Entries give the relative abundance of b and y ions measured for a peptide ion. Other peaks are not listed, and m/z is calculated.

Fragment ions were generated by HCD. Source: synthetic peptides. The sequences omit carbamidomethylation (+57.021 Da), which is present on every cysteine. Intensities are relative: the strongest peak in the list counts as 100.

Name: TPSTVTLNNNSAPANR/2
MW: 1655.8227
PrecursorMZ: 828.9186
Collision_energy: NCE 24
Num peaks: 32
175.119 6 y1
199.108 9 b2
286.140 5 b3
289.162 6 y2
360.199 3 y3
387.187 11 b4
457.252 100 y4
486.256 28 b5
528.289 16 y5
586.294 2 y11++
587.304 12 b6
615.321 12 y6
635.829 2 y12++
686.352 3 y13++
700.388 11 b7
729.364 12 y7
729.868 5 y14++
778.395 22 y15++
814.430 6 b8
843.407 21 y8
928.473 3 b9
957.450 53 y9
1042.516 4 b10
1070.534 27 y10
1129.548 4 b11
1171.581 74 y11
1200.585 22 b12
1270.650 16 y12
1368.675 2 b14
1371.698 6 y13
1458.729 9 y14
1482.718 2 b15

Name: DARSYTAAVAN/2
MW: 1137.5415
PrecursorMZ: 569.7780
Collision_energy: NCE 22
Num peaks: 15
133.061 9 y1
187.071 13 b2
204.098 17 y2
303.166 5 y3
374.203 2 y4
383.180 5 b7++
418.698 56 b8++
468.233 100 b9++
503.751 43 b10++
593.268 3 b5
694.315 5 b6
765.353 15 b7
836.390 94 b8
935.458 49 b9
1006.495 11 b10

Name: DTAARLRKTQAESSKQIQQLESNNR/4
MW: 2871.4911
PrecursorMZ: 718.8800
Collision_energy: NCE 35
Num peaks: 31
175.119 23 y1
217.082 5 b2
288.119 2 b3
289.162 6 y2
392.725 2 b7++
403.205 8 y3
456.772 2 b8++
490.237 56 y4
515.257 2 b5
548.632 8 b15+++
551.286 1 y9++
571.325 3 b10++
591.318 54 b16+++
606.844 5 b11++
619.279 77 y5
628.341 13 b6
629.013 23 b17+++
671.365 28 b12++
671.699 11 b18+++
714.386 15 b19+++
714.881 63 b13++
732.363 82 y6
752.080 2 b20+++
758.397 40 b14++
822.445 100 b15++
860.422 59 y7
886.474 38 b16++
943.016 10 b17++
988.481 33 y8
1007.045 5 b18++
1101.565 14 y9